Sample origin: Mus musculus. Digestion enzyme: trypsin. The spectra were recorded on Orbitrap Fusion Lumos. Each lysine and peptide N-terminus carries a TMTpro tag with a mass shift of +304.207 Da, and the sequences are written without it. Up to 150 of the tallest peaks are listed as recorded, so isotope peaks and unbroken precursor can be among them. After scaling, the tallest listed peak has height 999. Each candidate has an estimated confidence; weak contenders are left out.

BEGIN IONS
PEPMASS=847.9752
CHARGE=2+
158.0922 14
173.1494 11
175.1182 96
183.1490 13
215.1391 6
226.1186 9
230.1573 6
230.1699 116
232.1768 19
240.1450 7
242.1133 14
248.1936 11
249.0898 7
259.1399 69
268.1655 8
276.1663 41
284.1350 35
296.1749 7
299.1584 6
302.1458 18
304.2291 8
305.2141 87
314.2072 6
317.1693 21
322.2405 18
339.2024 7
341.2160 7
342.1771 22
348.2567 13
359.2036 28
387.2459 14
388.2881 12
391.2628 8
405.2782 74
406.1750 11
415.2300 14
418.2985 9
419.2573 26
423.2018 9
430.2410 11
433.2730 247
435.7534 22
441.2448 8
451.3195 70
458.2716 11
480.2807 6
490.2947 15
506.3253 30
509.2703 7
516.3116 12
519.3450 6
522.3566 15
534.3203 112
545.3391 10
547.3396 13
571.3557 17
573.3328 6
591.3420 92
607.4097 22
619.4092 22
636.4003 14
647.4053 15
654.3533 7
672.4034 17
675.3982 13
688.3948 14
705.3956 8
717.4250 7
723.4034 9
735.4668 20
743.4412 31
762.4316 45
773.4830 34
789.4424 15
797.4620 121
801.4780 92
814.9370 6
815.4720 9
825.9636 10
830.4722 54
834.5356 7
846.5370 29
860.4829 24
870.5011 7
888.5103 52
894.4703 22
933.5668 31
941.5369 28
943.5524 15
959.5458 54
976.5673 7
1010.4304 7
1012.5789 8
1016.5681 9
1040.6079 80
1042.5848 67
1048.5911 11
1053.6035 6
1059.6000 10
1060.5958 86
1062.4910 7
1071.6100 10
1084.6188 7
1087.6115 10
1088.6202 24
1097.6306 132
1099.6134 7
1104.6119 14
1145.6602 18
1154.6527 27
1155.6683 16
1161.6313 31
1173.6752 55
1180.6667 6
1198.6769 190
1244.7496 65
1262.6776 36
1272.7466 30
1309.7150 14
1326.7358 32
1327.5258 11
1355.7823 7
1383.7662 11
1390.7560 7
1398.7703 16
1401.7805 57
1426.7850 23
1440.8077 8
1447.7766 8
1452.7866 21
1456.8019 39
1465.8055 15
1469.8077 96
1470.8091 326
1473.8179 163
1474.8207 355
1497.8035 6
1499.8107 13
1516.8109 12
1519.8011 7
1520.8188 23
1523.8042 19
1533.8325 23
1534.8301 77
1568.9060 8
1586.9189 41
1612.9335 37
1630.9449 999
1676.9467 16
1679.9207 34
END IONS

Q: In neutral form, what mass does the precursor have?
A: The expression (m/z − 1.00728) × 2 evaluates to 1693.936 Da.

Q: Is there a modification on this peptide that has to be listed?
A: Yes. What should be reported: oxidation on M11.

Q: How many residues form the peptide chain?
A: Its length is 13 residues.

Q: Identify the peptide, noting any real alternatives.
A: QTGPISATLVM(+15.99)TR
Confidence: 99%

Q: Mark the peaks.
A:
433.2730  b1
1198.6769  y12-CH4SO
1097.6306  y11-CH4SO
534.3203  b2
175.1182  y1
801.4780  b5
591.3420  b3
305.2141  tag ion
1060.5958  b8
1040.6079  y10-CH4SO
405.2782  a1
259.1399  y2-NH3
1042.5848  b8-H2O
1244.7496  a10
1401.7805  b11-H2O
1173.6752  b9
830.4722  y8-CH4SO
959.5458  b7
888.5103  b6
276.1663  y2
1262.6776  y12
773.4830  a5
743.4412  y7-CH4SO
1161.6313  y11
1272.7466  b10
506.3253  a2
359.2036  y3-CH4SO
941.5369  b7-H2O
1520.8188  b12
894.4703  y8
672.4034  y6-CH4SO
571.3557  y5-CH4SO
943.5524  y9-CH4SO
1104.6119  y10
158.0922  y1-NH3
688.3948  b4
516.3116  b2-H2O
406.1750  y3-NH3
458.2716  y4-CH4SO
423.2018  y3
268.1655  GPI internal
1355.7823  b11-CH4SO
870.5011  b6-H2O
573.3328  b3-H2O
314.2072  TLV internal